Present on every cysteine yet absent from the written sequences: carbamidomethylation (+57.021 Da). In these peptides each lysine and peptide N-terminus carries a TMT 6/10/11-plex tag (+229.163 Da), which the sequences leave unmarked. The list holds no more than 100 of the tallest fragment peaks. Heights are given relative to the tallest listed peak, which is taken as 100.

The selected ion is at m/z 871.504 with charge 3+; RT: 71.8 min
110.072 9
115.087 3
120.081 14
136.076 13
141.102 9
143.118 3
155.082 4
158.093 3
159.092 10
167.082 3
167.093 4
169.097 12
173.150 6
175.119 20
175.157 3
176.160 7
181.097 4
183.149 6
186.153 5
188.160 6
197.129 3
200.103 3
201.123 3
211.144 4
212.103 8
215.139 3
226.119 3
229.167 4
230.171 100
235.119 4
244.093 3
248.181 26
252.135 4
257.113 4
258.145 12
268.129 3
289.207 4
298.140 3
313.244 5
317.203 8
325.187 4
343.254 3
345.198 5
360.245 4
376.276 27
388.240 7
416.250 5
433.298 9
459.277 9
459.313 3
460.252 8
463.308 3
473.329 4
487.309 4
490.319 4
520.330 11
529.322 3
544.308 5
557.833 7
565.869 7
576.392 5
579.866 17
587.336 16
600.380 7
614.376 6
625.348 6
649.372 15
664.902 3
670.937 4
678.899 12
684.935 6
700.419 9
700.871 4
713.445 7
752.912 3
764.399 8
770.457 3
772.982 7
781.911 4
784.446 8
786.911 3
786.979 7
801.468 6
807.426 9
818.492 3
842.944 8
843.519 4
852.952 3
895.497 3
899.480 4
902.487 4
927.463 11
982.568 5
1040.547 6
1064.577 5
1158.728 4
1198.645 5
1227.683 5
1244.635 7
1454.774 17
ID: SAAQLTKPLGFLYDESGK (0.99)
Modifications: only the fixed ones
Intensity explained: 48%
Cleavages seen: 16 of 17
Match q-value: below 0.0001
Neutral mass: 2611.490 Da
What each peak is:
376.276: y1
433.298: y2
520.330: y3
649.372: y4
325.187: y4^2
764.399: y5
927.463: y6
1040.547: y7
1244.635: y9
1454.774: y11
317.203: b1
388.240: b2
459.277: b3
587.336: b4
700.419: b5
801.468: b6
1158.728: b7
579.866: b7^2
684.935: b9^2
713.445: b10^2
786.979: b11^2
843.519: b12^2
982.568: b14^2
784.446: b6-NH3
289.207: a1
360.245: a2
120.081: F immonium
136.076: Y immonium
230.171: intact tag

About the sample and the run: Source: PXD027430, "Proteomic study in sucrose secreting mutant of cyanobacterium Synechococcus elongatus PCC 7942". Species sampled: Synechococcus elongatus PCC 7942 = FACHB-805. Recorded for this sample: strain: PCC 7942. Protein digestion was performed with trypsin. Data acquired on Q Exactive HF.